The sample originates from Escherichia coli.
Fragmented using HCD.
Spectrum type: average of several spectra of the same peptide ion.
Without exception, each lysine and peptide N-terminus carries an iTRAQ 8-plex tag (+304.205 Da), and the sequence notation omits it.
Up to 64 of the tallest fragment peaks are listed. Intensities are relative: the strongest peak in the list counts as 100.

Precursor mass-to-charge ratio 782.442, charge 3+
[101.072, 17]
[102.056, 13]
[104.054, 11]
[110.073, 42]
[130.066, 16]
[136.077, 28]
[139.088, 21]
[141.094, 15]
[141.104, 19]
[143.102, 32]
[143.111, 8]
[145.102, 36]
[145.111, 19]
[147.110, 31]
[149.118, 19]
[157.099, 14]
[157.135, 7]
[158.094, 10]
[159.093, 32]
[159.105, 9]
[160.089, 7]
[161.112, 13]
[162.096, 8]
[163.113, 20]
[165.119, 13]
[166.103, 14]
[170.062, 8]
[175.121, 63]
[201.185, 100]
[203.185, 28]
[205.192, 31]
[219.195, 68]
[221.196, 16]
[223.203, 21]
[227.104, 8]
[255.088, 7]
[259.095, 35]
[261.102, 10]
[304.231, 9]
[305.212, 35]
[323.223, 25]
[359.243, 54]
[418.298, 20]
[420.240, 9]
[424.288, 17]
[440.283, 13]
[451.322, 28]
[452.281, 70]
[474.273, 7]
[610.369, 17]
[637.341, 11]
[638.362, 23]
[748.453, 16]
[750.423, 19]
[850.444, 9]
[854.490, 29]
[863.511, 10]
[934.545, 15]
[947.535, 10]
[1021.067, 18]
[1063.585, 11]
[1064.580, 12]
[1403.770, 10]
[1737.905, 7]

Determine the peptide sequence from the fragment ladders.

The precursor has m/z 782.442 and charge 3+, which gives a neutral mass of 2344.304 Da.

y ladder, read from the C-terminal end, beginning with water plus a proton (19.018):
y1 175.121: +156.103 = R
y3 359.243: +184.122 = possibly A + L/I
y4 474.273: +115.030 = D
y5 637.341: +163.068 = Y
y6 750.423: +113.082 = L/I
y7 863.511: +113.088 = L/I
y8 934.545: +71.034 = A
y9 1063.585: +129.040 = E
Last y ion to MH+: 1281.73 = an open gap

b series, read from the N-terminus, beginning at a proton (1.007):
b1 452.281: +451.274 = F with the terminal +304.21
b2 638.362: +186.081 = W
b4 850.444: +212.082 = possibly D + P

From b 850.444, y 1063.585 and the neutral mass: 432.29 = K(+304.21)

Together the steps give FW[212.082]KEALLYD[184.122]R, with each open stretch written as its mass. Read L as L or I.

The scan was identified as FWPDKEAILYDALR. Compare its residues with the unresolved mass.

PD accounts for the 212.082 gap (calc. 212.080).
AL accounts for the 184.122 gap (calc. 184.121).
Whole peptide: calculated 2344.304 Da, measured 2344.304.

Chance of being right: 0.99
Assigned peaks:
| m/z | ion |
|---|---|
| 175.121 | y1 |
| 359.243 | y3 |
| 474.273 | y4 |
| 637.341 | y5 |
| 750.423 | y6 |
| 863.511 | y7 |
| 934.545 | y8 |
| 1063.585 | y9 |
| 748.453 | y10²⁺ |
| 854.490 | y12²⁺ |
| 947.535 | y13²⁺ |
| 452.281 | b1 |
| 638.362 | b2 |
| 850.444 | b4 |
| 158.094 | y1-NH3 |
| 1021.067 | b12-NH3²⁺ |
| 424.288 | a1 |
| 610.369 | a2 |
| 102.056 | imm. E |
| 136.077 | imm. Y |
| 159.093 | imm. W |
| 305.212 | intact tag |
| 1064.580 | y9+i |